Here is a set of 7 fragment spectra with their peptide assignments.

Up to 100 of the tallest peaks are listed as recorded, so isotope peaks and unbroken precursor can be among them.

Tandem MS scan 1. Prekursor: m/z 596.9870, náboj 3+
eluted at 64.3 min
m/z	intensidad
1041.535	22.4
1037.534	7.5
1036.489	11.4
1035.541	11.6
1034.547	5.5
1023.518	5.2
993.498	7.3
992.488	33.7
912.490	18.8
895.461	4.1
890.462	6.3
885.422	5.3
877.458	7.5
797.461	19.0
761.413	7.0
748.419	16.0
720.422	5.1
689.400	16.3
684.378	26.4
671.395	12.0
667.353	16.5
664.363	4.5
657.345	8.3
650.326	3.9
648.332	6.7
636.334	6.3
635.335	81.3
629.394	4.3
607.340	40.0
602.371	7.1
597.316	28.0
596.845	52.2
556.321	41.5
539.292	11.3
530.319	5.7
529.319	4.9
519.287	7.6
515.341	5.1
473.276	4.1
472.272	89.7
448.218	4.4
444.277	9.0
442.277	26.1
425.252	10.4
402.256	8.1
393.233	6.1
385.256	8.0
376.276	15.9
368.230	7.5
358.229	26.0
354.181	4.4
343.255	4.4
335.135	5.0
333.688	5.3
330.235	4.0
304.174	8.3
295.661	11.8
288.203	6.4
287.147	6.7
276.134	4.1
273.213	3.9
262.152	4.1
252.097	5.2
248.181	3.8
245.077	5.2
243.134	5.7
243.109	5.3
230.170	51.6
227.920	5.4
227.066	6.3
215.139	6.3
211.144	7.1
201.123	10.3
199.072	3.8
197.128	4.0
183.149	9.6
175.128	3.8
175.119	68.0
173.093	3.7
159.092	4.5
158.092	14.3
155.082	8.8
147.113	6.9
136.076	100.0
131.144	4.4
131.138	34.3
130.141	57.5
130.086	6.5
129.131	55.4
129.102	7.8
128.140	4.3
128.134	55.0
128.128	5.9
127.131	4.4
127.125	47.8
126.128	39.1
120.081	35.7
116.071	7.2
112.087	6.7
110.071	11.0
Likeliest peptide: [TMT6plex]-QNYIEDLQNGPIR, probability 99%
Modifications: a TMT 6/10/11-plex tag on the N-terminus | Bond coverage: 12 of 12
Interpreted peaks:
| m/z | ion |
|---|---|
| 175.119 | y1 |
| 288.203 | y2 |
| 385.256 | y3 |
| 442.277 | y4 |
| 556.321 | y5 |
| 684.378 | y6 |
| 797.461 | y7 |
| 912.490 | y8 |
| 1041.535 | y9 |
| 358.229 | b1 |
| 472.272 | b2 |
| 635.335 | b3 |
| 748.419 | b4 |
| 877.458 | b5 |
| 992.488 | b6 |
| 158.092 | y1-NH3 |
| 368.230 | y3-NH3 |
| 425.252 | y4-NH3 |
| 539.292 | y5-NH3 |
| 667.353 | y6-NH3 |
| 895.461 | y8-NH3 |
| 1023.518 | y9-H2O |
| 330.235 | a1 |
| 444.277 | a2 |
| 607.340 | a3 |
| 720.422 | a4 |
| 155.082 | int. GP |
| 183.149 | int. PI-CO |
| 211.144 | int. PI |
| 215.139 | int. IE-CO |
| 227.066 | int. ED-H2O |
| 243.109 | int. QN |
| 243.134 | int. IE |
| 245.077 | int. ED |
| 112.087 | immonium R-NH3 |
| 136.076 | immonium Y |
| 230.170 | whole tag |
| 126.128 | reporter ion |
| 127.125 | reporter ion |
| 127.131 | reporter ion |
| 128.128 | reporter ion |
| 128.134 | reporter ion |
| 128.140 | reporter ion |
| 129.131 | reporter ion |
| 130.141 | reporter ion |
| 131.138 | reporter ion |
| 131.144 | reporter ion |
| 473.276 | b2 iso1 |
| 636.334 | b3 iso1 |
| 993.498 | b6 iso1 |

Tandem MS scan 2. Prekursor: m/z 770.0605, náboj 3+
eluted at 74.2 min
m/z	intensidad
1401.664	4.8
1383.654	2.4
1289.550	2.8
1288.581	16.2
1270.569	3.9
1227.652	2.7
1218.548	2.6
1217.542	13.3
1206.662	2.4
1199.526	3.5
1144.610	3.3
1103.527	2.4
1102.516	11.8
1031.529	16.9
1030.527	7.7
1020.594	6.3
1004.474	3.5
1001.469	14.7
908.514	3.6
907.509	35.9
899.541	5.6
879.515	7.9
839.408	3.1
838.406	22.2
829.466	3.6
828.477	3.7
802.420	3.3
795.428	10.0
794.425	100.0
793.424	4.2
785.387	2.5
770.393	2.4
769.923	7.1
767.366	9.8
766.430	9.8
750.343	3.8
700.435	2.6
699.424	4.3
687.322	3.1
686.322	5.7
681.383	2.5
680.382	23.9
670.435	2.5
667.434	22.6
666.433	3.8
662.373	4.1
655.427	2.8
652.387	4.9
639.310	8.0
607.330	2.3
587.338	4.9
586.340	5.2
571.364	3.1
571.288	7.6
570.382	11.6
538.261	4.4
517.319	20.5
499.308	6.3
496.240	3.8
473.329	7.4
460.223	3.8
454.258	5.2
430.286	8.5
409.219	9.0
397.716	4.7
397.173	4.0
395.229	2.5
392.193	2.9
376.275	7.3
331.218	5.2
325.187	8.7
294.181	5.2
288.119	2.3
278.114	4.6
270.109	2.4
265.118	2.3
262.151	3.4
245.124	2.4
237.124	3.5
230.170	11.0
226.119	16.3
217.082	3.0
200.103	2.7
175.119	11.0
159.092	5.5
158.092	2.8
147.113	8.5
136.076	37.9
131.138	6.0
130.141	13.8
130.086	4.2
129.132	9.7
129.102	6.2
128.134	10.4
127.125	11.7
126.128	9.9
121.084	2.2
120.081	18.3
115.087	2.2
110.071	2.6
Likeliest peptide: [TMT6plex]-TVSYNILADTYAQTEFSR, probability 99%
Modifications: a TMT 6/10/11-plex tag on the N-terminus | Bond coverage: 17 of 17
Interpreted peaks:
| m/z | ion |
|---|---|
| 175.119 | y1 |
| 262.151 | y2 |
| 409.219 | y3 |
| 538.261 | y4 |
| 639.310 | y5 |
| 767.366 | y6 |
| 838.406 | y7 |
| 1001.469 | y8 |
| 1102.516 | y9 |
| 1217.542 | y10 |
| 1288.581 | y11 |
| 1401.664 | y12 |
| 331.218 | b1 |
| 430.286 | b2 |
| 517.319 | b3 |
| 680.382 | b4 |
| 794.425 | b5 |
| 907.509 | b6 |
| 1020.594 | b7 |
| 1206.662 | b9 |
| 158.092 | y1-NH3 |
| 245.124 | y2-NH3 |
| 392.193 | y3-NH3 |
| 750.343 | y6-NH3 |
| 1199.526 | y10-H2O |
| 1270.569 | y11-H2O |
| 1383.654 | y12-H2O |
| 499.308 | b3-H2O |
| 662.373 | b4-H2O |
| 652.387 | a4 |
| 766.430 | a5 |
| 879.515 | a6 |
| 200.103 | int. AQ |
| 217.082 | int. DT |
| 237.124 | int. TY-CO |
| 265.118 | int. TY |
| 270.109 | int. ADT-H2O |
| 278.114 | int. YN |
| 288.119 | int. ADT |
| 120.081 | immonium F |
| 136.076 | immonium Y |
| 230.170 | whole tag |
| 126.128 | reporter ion |
| 127.125 | reporter ion |
| 128.134 | reporter ion |
| 129.132 | reporter ion |
| 130.141 | reporter ion |
| 131.138 | reporter ion |
| 121.084 | immonium F iso1 |
| 681.383 | b4 iso1 |
| 795.428 | b5 iso1 |
| 839.408 | y7 iso1 |
| 908.514 | b6 iso1 |
| 1103.527 | y9 iso1 |
| 1218.548 | y10 iso1 |

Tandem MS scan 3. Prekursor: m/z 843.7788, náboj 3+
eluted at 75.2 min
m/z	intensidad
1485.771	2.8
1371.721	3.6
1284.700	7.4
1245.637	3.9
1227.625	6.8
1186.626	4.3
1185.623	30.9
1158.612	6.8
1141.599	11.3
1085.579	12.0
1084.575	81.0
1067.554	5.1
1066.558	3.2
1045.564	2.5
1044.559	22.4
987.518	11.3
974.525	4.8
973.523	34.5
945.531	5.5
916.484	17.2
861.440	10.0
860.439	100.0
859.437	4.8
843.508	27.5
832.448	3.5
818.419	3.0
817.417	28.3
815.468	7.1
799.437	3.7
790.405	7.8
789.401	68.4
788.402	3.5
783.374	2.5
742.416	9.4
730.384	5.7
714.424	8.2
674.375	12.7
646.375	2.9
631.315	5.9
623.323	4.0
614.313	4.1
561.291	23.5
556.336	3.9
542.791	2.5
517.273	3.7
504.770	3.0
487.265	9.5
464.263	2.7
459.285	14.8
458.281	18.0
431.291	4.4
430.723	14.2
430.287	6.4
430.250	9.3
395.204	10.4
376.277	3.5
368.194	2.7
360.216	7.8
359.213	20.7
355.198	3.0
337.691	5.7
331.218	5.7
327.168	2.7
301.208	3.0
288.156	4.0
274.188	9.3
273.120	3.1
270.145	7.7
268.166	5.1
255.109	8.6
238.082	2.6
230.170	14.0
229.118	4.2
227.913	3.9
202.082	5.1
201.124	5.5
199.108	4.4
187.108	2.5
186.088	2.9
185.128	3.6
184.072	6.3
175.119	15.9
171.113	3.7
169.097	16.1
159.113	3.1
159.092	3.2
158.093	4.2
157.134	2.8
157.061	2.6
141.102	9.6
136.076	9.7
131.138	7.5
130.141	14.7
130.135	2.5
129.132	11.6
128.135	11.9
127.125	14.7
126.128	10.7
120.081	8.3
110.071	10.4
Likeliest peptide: [TMT6plex]-AEMIDALANSVTPAVSVNNEVR, probability 99%
Modifications: a TMT 6/10/11-plex tag on the N-terminus | Bond coverage: 20 of 21
Interpreted peaks:
| m/z | ion |
|---|---|
| 175.119 | y1 |
| 274.188 | y2 |
| 517.273 | y4 |
| 631.315 | y5 |
| 730.384 | y6 |
| 817.417 | y7 |
| 916.484 | y8 |
| 987.518 | y9 |
| 1084.575 | y10 |
| 542.791 | y10²⁺ |
| 1185.623 | y11 |
| 1284.700 | y12 |
| 1371.721 | y13 |
| 1485.771 | y14 |
| 301.208 | b1 |
| 430.250 | b2 |
| 561.291 | b3 |
| 674.375 | b4 |
| 789.401 | b5 |
| 860.439 | b6 |
| 973.523 | b7 |
| 1044.559 | b8 |
| 1158.612 | b9 |
| 1245.637 | b10 |
| 158.093 | y1-NH3 |
| 1066.558 | y10-H2O |
| 1067.554 | y10-NH3 |
| 1227.625 | b10-H2O |
| 646.375 | a4 |
| 832.448 | a6 |
| 945.531 | a7 |
| 141.102 | int. PA-CO |
| 157.134 | int. AL-CO |
| 159.113 | int. SV-CO |
| 169.097 | int. PA |
| 171.113 | int. AV |
| 184.072 | int. NS-H2O |
| 185.128 | int. AL |
| 186.088 | int. AN |
| 187.108 | int. SV |
| 199.108 | int. TP |
| 201.124 | int. VT |
| 202.082 | int. NS |
| 229.118 | int. ID |
| 255.109 | int. ANS-H2O |
| 268.166 | int. PAV |
| 270.145 | int. TPA |
| 273.120 | int. ANS |
| 288.156 | int. SVT |
| 355.198 | int. PAVS |
| 230.170 | whole tag |
| 126.128 | reporter ion |
| 127.125 | reporter ion |
| 128.135 | reporter ion |
| 129.132 | reporter ion |
| 130.135 | reporter ion |
| 130.141 | reporter ion |
| 131.138 | reporter ion |
| 790.405 | b5 iso1 |
| 818.419 | y7 iso1 |
| 861.440 | b6 iso1 |
| 974.525 | b7 iso1 |
| 1045.564 | b8 iso1 |
| 1085.579 | y10 iso1 |
| 1186.626 | y11 iso1 |

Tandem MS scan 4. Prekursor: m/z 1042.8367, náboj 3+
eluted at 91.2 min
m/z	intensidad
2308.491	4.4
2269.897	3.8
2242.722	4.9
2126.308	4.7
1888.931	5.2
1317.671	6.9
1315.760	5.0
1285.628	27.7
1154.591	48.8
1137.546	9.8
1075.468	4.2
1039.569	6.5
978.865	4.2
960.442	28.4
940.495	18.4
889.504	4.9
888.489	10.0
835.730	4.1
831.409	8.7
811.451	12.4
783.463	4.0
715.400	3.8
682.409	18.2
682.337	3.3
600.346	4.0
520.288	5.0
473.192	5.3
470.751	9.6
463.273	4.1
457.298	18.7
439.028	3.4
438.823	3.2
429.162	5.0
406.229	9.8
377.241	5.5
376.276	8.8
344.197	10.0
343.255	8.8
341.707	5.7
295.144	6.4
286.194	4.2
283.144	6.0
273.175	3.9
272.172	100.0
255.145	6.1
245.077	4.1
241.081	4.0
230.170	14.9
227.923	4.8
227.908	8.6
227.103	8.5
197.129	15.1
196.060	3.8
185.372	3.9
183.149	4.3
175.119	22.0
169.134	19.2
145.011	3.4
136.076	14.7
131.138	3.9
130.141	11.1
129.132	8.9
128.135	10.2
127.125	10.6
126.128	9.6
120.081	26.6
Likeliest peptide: [TMT6plex]-LNPQEEVDMPVFFYIDPEFAEDPR, probability 99%
Modifications: a TMT 6/10/11-plex tag on the N-terminus | Bond coverage: 12 of 23
Interpreted peaks:
| m/z | ion |
|---|---|
| 175.119 | y1 |
| 272.172 | y2 |
| 960.442 | y8 |
| 1075.468 | y9 |
| 343.255 | b1 |
| 457.298 | b2 |
| 682.409 | b4 |
| 811.451 | b5 |
| 940.495 | b6 |
| 1039.569 | b7 |
| 1154.591 | b8 |
| 1285.628 | b9 |
| 255.145 | y2-NH3 |
| 169.134 | int. PV-CO |
| 197.129 | int. PV |
| 227.103 | int. PE |
| 245.077 | int. ED |
| 295.144 | int. FF |
| 344.197 | int. PVF |
| 473.192 | int. EEVD |
| 120.081 | immonium F |
| 136.076 | immonium Y |
| 230.170 | whole tag |
| 126.128 | reporter ion |
| 127.125 | reporter ion |
| 128.135 | reporter ion |
| 129.132 | reporter ion |
| 130.141 | reporter ion |
| 131.138 | reporter ion |
| 273.175 | y2 iso1 |

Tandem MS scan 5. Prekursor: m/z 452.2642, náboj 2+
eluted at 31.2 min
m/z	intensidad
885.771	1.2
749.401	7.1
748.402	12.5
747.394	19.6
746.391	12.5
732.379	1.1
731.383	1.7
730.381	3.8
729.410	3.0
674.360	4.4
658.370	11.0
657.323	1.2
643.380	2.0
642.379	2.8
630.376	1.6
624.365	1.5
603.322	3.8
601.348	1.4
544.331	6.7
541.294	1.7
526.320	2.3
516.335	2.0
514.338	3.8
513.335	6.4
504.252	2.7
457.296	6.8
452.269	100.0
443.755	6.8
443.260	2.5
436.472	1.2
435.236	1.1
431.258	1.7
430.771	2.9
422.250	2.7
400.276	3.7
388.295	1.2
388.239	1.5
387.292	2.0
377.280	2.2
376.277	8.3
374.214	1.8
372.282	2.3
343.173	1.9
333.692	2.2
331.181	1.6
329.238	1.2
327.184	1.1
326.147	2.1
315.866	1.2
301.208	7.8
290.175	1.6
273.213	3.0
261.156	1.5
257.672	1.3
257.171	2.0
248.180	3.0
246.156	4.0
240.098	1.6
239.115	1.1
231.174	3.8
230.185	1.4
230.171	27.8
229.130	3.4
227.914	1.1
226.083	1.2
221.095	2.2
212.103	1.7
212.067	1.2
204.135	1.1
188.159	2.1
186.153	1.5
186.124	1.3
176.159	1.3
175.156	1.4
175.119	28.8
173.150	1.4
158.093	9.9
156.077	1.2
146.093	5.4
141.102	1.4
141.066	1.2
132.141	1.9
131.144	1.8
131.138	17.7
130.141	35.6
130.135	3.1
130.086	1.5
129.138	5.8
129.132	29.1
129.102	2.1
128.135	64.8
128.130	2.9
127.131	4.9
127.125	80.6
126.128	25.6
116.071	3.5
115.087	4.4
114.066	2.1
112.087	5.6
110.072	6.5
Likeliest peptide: [TMT6plex]-AVGSNAR, probability 98%
Modifications: a TMT 6/10/11-plex tag on the N-terminus | Bond coverage: 6 of 6
Interpreted peaks:
| m/z | ion |
|---|---|
| 175.119 | y1 |
| 246.156 | y2 |
| 504.252 | y5 |
| 603.322 | y6 |
| 301.208 | b1 |
| 400.276 | b2 |
| 457.296 | b3 |
| 544.331 | b4 |
| 658.370 | b5 |
| 729.410 | b6 |
| 158.093 | y1-NH3 |
| 229.130 | y2-NH3 |
| 343.173 | y3-NH3 |
| 526.320 | b4-H2O |
| 273.213 | a1 |
| 372.282 | a2 |
| 516.335 | a4 |
| 630.376 | a5 |
| 443.260 | precursor-H2O²⁺ |
| 443.755 | precursor-NH3²⁺ |
| 112.087 | immonium R-NH3 |
| 230.171 | whole tag |
| 126.128 | reporter ion |
| 127.125 | reporter ion |
| 127.131 | reporter ion |
| 128.130 | reporter ion |
| 128.135 | reporter ion |
| 129.132 | reporter ion |
| 129.138 | reporter ion |
| 130.135 | reporter ion |
| 130.141 | reporter ion |
| 131.138 | reporter ion |
| 131.144 | reporter ion |
| 132.141 | reporter ion iso1 |
| 231.174 | whole tag iso1 |

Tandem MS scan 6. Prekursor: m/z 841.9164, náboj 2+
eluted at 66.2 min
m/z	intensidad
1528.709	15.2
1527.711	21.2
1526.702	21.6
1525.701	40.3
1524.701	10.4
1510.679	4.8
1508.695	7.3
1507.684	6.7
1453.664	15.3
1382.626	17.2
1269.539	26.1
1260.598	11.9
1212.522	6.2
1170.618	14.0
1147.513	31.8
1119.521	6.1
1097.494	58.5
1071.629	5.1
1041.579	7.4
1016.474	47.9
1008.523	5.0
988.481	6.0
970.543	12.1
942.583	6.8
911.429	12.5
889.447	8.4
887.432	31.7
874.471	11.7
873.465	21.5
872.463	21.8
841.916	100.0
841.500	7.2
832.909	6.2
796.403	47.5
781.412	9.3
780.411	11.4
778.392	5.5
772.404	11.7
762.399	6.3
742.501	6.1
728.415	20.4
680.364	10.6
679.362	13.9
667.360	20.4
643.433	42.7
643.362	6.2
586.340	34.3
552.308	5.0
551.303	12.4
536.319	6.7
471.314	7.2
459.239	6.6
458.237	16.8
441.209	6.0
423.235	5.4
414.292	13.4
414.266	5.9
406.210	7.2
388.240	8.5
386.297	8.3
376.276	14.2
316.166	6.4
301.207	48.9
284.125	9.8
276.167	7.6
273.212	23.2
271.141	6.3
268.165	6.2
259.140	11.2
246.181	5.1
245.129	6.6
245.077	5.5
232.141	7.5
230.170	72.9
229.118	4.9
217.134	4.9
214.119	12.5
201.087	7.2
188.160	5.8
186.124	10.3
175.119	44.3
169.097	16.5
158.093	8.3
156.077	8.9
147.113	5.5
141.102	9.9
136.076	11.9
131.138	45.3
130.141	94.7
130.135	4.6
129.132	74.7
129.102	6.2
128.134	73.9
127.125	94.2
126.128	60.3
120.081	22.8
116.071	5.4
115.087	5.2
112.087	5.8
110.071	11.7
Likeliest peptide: [TMT6plex]-AIGDGEDEMLFTR, probability 99%
Modifications: a TMT 6/10/11-plex tag on the N-terminus | Bond coverage: 12 of 12
Interpreted peaks:
| m/z | ion |
|---|---|
| 175.119 | y1 |
| 276.167 | y2 |
| 423.235 | y3 |
| 536.319 | y4 |
| 667.360 | y5 |
| 796.403 | y6 |
| 911.429 | y7 |
| 1097.494 | y9 |
| 1212.522 | y10 |
| 1269.539 | y11 |
| 1382.626 | y12 |
| 301.207 | b1 |
| 414.292 | b2 |
| 471.314 | b3 |
| 586.340 | b4 |
| 643.362 | b5 |
| 772.404 | b6 |
| 887.432 | b7 |
| 1016.474 | b8 |
| 1147.513 | b9 |
| 1260.598 | b10 |
| 158.093 | y1-NH3 |
| 259.140 | y2-NH3 |
| 406.210 | y3-NH3 |
| 778.392 | y6-H2O |
| 273.212 | a1 |
| 386.297 | a2 |
| 988.481 | a8 |
| 1119.521 | a9 |
| 832.909 | precursor-H2O²⁺ |
| 841.916 | precursor²⁺ |
| 245.077 | int. ED |
| 112.087 | immonium R-NH3 |
| 120.081 | immonium F |
| 230.170 | whole tag |
| 126.128 | reporter ion |
| 127.125 | reporter ion |
| 128.134 | reporter ion |
| 129.132 | reporter ion |
| 130.135 | reporter ion |
| 130.141 | reporter ion |
| 131.138 | reporter ion |

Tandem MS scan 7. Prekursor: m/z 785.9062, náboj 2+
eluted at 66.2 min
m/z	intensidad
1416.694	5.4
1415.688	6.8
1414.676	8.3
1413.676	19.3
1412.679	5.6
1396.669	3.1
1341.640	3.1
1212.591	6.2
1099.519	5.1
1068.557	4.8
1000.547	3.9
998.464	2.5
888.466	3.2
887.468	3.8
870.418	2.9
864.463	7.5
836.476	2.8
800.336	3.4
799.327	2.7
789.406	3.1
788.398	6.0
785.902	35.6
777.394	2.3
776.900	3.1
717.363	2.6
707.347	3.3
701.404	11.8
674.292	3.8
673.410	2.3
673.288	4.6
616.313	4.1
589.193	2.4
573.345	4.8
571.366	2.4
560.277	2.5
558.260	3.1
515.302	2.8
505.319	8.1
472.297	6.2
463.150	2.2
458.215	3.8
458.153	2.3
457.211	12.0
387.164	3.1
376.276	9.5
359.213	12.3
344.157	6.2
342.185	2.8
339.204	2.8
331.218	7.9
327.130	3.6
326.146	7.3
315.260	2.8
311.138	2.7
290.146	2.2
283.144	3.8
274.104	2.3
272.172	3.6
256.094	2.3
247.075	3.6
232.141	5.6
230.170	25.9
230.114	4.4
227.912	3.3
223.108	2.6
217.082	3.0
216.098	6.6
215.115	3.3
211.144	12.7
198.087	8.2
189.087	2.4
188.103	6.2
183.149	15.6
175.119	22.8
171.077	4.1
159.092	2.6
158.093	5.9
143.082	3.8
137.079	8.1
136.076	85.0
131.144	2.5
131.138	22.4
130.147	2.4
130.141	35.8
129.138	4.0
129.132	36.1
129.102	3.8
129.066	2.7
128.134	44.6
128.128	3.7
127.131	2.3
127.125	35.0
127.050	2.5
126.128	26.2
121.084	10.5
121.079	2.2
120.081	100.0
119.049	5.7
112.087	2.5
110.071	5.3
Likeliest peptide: [TMT6plex]-ELTQYFGVNDR, probability 99%
Modifications: a TMT 6/10/11-plex tag on the N-terminus | Bond coverage: 9 of 10
Interpreted peaks:
| m/z | ion |
|---|---|
| 175.119 | y1 |
| 290.146 | y2 |
| 560.277 | y5 |
| 707.347 | y6 |
| 870.418 | y7 |
| 998.464 | y8 |
| 1099.519 | y9 |
| 1212.591 | y10 |
| 359.213 | b1 |
| 472.297 | b2 |
| 573.345 | b3 |
| 701.404 | b4 |
| 864.463 | b5 |
| 1068.557 | b7 |
| 158.093 | y1-NH3 |
| 387.164 | y3-NH3 |
| 331.218 | a1 |
| 673.410 | a4 |
| 836.476 | a5 |
| 776.900 | precursor-H2O²⁺ |
| 785.902 | precursor²⁺ |
| 230.114 | int. TQ |
| 283.144 | int. YF-CO |
| 311.138 | int. YF |
| 112.087 | immonium R-NH3 |
| 120.081 | immonium F |
| 136.076 | immonium Y |
| 230.170 | whole tag |
| 126.128 | reporter ion |
| 127.125 | reporter ion |
| 127.131 | reporter ion |
| 128.128 | reporter ion |
| 128.134 | reporter ion |
| 129.132 | reporter ion |
| 129.138 | reporter ion |
| 130.141 | reporter ion |
| 130.147 | reporter ion |
| 131.138 | reporter ion |
| 131.144 | reporter ion |
| 121.084 | immonium F iso1 |
| 137.079 | immonium Y iso1 |

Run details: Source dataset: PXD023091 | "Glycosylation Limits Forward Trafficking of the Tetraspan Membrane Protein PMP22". The sample material stems from Homo sapiens. The study asks how N-glycosylation and ER quality control factors limit plasma membrane trafficking of PMP22 and its Charcot-Marie-Tooth disease variants. Myc-tagged wild type, glycosylation-deficient N41Q and unstable L16P PMP22 were expressed in HEK293 cells and co-immunoprecipitated with anti-myc beads; interacting proteins were quantified by TMT 6-plex against mock (untagged) controls. Sample conditions: strain: HEK293; material: cell lysate; treatment: anti-myc co-immunoprecipitation (PMP22 bait); extract: anti-myc immunoprecipitate; method: TMT 6-plex, MudPIT LC-MS/MS. Digestion protease: trypsin. The spectra were recorded with HCD fragmentation.